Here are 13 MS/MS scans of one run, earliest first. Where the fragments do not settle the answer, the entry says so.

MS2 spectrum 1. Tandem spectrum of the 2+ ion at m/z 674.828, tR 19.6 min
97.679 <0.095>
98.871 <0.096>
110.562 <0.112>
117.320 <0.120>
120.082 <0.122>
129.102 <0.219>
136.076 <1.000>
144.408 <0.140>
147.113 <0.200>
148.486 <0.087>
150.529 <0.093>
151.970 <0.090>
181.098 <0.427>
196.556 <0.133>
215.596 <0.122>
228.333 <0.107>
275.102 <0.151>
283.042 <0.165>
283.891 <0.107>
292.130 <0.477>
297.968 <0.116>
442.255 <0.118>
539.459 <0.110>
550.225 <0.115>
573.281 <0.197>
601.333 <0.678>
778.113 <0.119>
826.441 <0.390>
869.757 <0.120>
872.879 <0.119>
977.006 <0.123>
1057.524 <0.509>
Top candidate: YQSGSPQPSAAQK - 90%
Annotated peaks:
y1	147.11
y6	601.33
y8	826.44
y11	1057.52
b2	292.13
y1-H2O	129.10
b2-NH3	275.10
Imm-Y	136.08

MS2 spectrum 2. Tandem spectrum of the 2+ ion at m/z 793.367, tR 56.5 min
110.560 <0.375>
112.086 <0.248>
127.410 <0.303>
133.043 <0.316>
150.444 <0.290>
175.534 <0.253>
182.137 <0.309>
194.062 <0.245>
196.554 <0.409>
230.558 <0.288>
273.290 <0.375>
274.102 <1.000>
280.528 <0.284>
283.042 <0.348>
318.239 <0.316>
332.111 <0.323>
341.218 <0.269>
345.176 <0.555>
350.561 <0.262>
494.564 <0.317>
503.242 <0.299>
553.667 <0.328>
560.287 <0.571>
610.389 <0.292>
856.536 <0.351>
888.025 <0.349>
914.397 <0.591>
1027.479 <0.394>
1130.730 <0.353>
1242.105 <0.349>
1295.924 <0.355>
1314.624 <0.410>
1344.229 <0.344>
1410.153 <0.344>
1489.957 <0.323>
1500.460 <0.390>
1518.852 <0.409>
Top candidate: TGDVWLGC[Carbamidomethyl]HPNAMK - 90%
Annotated peaks:
y5	560.29
y8	914.40
y9	1027.48
b3	274.10
Imm-C(cam)	133.04

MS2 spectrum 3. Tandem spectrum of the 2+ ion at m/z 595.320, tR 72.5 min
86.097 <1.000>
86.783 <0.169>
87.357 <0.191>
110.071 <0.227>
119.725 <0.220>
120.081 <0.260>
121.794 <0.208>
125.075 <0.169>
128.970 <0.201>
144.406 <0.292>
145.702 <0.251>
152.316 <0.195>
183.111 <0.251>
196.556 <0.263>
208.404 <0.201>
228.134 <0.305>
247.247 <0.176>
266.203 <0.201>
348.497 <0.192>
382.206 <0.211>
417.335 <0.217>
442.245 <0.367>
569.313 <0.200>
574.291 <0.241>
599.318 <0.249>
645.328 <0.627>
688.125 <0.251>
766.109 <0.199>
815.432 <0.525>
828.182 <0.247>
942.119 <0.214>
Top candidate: LNFGLAAEQAR - 90%
Annotated peaks:
y5	574.29
y6	645.33
y8	815.43
b2	228.13
b6-NH3	599.32
Imm-L/I	86.10
Imm-F	120.08

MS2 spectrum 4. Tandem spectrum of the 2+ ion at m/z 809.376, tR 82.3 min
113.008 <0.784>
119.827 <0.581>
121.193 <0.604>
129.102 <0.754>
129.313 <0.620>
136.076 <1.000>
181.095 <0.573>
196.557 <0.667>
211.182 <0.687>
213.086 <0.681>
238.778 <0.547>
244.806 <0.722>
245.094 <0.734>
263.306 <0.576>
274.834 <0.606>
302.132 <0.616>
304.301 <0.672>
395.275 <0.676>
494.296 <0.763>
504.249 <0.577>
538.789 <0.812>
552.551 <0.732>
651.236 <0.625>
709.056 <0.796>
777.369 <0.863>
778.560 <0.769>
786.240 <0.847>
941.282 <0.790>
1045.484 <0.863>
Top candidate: M[Oxidation]PDYQTSAVDAYLK - 60%
Annotated peaks:
y4	494.30
b2	245.09
b5	651.24
y1-H2O	129.10
Imm-Y	136.08

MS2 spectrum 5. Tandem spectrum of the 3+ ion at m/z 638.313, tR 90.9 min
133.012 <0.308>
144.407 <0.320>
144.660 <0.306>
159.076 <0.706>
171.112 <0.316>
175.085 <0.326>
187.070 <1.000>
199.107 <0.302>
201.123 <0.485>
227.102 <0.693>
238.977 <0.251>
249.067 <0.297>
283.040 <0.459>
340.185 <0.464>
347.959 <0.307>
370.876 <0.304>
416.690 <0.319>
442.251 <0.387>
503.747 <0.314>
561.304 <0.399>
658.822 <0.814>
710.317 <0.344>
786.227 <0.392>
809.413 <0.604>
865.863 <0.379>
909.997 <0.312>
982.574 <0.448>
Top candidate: GEAPELPLC[Carbamidomethyl]HFTGSEIR - 90%
Annotated peaks:
y5	561.30
y7	809.41
y11++	658.82
b2	187.07
a2	159.08
internal PEL	340.19

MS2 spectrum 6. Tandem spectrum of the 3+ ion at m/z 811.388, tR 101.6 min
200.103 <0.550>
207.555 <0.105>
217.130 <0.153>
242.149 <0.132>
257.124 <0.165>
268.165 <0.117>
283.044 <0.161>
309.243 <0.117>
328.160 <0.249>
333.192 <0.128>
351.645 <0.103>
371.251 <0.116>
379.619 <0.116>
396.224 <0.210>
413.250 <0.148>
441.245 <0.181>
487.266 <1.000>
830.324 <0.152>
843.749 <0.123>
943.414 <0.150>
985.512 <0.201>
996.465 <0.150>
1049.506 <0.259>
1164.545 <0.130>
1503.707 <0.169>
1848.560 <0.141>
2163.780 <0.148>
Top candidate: AGAQIIGVNC[Carbamidomethyl]HFDPM[Oxidation]TC[Carbamidomethyl]VQAVK - 60%
Annotated peaks:
y9	1049.51
y10	1164.55
y17++	996.47
b3	200.10
b4	328.16
b5	441.25
y9-CH4SO	985.51
a5	413.25
internal GAQ	257.12

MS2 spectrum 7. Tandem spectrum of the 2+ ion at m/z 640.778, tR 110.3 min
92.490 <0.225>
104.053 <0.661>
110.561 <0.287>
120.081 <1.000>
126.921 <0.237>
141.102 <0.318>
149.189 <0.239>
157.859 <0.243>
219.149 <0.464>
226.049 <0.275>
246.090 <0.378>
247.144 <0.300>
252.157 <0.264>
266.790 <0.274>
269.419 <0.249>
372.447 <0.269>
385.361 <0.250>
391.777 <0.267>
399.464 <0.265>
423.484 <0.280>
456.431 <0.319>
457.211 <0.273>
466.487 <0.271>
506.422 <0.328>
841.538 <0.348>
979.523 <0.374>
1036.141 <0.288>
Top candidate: VFADFEDYM[Oxidation]K - 60%
Annotated peaks:
y3	457.21
b2	247.14
a2	219.15
Imm-M	104.05
Imm-F	120.08

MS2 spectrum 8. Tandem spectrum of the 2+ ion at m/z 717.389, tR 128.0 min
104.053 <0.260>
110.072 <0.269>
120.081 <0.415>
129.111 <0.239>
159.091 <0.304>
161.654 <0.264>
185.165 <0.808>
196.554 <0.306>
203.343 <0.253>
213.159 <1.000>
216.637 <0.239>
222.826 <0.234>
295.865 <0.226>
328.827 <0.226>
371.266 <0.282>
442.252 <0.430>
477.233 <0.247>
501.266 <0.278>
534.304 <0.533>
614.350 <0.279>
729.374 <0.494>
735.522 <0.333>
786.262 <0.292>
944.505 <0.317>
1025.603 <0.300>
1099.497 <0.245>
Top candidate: IVMFTIDIGEAPK - 90%
Annotated peaks:
y5	501.27
y6	614.35
y7	729.37
b2	213.16
a2	185.17
internal FTID	477.23
Imm-M	104.05
Imm-F	120.08

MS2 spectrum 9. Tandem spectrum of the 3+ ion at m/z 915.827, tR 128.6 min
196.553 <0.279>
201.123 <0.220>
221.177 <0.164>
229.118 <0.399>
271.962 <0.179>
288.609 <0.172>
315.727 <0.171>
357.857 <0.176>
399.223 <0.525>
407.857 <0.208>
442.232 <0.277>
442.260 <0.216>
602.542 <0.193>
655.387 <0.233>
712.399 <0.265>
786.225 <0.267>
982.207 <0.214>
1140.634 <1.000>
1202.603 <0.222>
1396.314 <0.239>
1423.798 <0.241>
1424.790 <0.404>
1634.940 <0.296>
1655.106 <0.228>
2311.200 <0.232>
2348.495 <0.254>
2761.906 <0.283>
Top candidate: DLLGIEGAEDVPLPSVPSTSLPSRPAK - 60%
Annotated peaks:
y6	655.39
y11	1140.63
y14	1423.80
y14++	712.40
b2	229.12
b4	399.22
a2	201.12
y14 M+1	1424.79

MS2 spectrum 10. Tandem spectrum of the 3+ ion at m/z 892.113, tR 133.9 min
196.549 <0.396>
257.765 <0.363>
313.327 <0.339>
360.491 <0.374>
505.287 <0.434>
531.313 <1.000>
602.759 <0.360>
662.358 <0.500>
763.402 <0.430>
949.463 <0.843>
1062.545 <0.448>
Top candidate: GLQVVEHAC[Carbamidomethyl]SVTSLMLGETMPSVTK - 60%
Annotated peaks:
y5	531.31
y6	662.36
y9	949.46
y10	1062.55
b7	763.40

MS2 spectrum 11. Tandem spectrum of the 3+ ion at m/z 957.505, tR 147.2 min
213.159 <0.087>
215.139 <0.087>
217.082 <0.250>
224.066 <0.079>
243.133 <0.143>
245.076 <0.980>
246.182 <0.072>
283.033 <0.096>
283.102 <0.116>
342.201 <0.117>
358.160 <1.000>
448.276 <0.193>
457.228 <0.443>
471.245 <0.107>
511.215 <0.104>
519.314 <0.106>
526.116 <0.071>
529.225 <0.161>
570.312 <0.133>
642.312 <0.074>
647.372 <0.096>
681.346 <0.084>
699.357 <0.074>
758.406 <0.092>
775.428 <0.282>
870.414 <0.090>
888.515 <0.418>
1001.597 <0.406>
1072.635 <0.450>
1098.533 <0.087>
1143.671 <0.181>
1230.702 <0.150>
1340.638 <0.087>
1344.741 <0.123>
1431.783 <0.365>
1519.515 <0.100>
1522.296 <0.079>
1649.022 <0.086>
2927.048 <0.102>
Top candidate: DELVLEGNDIELVSNSAALIQQATTVK - 99%
Annotated peaks:
y2	246.18
y4	448.28
y5	519.31
y6	647.37
y7	775.43
y8	888.52
y9	1001.60
y10	1072.64
y11	1143.67
y12	1230.70
y13	1344.74
y14	1431.78
b2	245.08
b3	358.16
b4	457.23
b5	570.31
b6	699.36
b8	870.41
b10	1098.53
y7-NH3	758.41
b6-H2O	681.35
a2	217.08
internal LV	213.16
internal EL-CO	215.14
internal EL	243.13
internal ELV	342.20
internal DIEL	471.25

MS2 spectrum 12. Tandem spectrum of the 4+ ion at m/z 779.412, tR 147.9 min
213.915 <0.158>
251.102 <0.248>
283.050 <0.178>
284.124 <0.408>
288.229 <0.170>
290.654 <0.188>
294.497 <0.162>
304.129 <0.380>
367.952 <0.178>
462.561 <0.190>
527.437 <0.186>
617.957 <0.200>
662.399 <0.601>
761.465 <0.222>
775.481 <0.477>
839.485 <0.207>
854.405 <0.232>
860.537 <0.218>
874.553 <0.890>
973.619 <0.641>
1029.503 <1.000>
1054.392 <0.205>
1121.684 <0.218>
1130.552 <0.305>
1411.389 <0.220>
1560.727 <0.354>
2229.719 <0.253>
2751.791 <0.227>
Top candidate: ILAHNLIVVIASYFPADFTPEAHVSFDK - 90%
Annotated peaks:
y9	1029.50
y10	1130.55
y14	1560.73
y15++	854.41
b6	662.40
b7	775.48
b8	874.55
b9	973.62
internal SY	251.10
internal PAD	284.12

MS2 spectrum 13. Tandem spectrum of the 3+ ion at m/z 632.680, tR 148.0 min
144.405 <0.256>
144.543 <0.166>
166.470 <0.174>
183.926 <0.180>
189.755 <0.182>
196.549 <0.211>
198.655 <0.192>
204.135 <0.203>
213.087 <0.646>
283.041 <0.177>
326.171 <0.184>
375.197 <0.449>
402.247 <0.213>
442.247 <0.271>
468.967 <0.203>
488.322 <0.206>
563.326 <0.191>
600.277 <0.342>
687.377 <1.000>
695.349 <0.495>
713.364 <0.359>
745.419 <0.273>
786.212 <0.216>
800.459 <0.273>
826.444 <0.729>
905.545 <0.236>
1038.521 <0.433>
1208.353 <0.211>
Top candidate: DFIHSLLPDILGSIGNGK - 90%
Annotated peaks:
y2	204.14
y4	375.20
y8	745.42
b5	600.28
b6	713.36
b7	826.44
b9	1038.52
b6-H2O	695.35
internal LPD	326.17

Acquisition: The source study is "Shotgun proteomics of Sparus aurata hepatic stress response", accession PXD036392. The sample derives from Sparus aurata. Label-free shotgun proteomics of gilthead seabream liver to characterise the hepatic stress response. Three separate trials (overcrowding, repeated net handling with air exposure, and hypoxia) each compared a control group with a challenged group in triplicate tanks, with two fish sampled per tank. Liver proteins extracted in urea/thiourea/CHAPS, cleaned up, SP3 digestion with Trypsin/LysC; 500 ng peptides on nanoLC (50 cm C18 EASY-Spray) coupled to Q Exactive, positive-mode DDA top-10 HCD, label-free. Recorded for this sample: material: liver; trial: net handling; time: 45 days. The digesting enzyme was trypsin. Mass spectrometer used: Q Exactive.